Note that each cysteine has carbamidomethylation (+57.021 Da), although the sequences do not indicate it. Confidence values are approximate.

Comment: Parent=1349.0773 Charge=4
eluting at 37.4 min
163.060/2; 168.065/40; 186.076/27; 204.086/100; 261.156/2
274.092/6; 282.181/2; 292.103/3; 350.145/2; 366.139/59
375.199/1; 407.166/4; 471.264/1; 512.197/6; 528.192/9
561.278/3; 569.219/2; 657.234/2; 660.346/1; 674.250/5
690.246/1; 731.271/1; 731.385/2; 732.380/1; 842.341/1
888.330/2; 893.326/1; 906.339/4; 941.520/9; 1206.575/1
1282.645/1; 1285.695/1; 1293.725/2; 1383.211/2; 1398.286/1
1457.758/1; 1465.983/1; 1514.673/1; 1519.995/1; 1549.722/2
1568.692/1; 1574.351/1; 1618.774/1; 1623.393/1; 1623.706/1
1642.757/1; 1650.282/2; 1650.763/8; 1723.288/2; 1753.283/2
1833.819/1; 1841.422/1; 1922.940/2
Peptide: unassigned
Precursor neutral mass: 5392.280 Da

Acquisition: Proteins digested either in solution (ISD) or by protein aggregation capture (PAC); optional plasma pretreatments coded SMSC and RPR; LC-MS/MS proteomics. The enzyme used for digestion was trypsin. Tandem mass spectra were obtained by HCD.